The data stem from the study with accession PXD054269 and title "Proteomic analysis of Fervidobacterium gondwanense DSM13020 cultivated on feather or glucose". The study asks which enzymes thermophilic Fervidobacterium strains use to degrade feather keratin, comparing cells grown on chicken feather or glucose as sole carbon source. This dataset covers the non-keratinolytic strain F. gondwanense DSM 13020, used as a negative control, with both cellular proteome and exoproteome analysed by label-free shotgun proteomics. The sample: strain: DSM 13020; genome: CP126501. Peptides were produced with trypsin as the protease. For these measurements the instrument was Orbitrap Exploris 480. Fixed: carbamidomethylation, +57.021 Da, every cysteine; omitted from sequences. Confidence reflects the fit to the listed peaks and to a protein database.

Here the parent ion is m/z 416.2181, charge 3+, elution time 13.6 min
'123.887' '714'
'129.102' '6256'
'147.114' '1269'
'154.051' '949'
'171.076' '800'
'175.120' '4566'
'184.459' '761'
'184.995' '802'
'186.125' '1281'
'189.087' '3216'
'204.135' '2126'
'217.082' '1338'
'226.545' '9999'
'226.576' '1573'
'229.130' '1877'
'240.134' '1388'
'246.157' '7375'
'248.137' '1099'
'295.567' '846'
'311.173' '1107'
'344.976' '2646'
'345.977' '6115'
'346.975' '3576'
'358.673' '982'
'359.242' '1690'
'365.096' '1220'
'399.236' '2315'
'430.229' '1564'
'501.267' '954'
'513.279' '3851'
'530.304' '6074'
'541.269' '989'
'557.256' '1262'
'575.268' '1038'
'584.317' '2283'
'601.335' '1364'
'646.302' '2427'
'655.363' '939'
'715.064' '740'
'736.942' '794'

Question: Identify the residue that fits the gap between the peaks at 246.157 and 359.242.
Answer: Between the peaks lies a gap of 113.085, matching leucine or isoleucine (L/I), for which the residue mass is 113.084.

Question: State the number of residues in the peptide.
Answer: Number of residues: 12.

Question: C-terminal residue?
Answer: Arginine, symbol R.

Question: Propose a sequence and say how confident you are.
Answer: SEKTEAANGIAR
Assignment confidence: 0.99
Other possibilities: -

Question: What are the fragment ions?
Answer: y1 at 175.120 | y2 at 246.157 | y3 at 359.242 | y5 at 530.304 | y6 at 601.335 | b2 at 217.082 | b5 at 575.268 | b6 at 646.302 | y2-NH3 at 229.130 | y4-NH3 at 399.236 | y5-NH3 at 513.279 | y6-NH3 at 584.317 | y7-NH3 at 655.363 | b5-H2O at 557.256 | a2 at 189.087 | internal KTEA at 430.229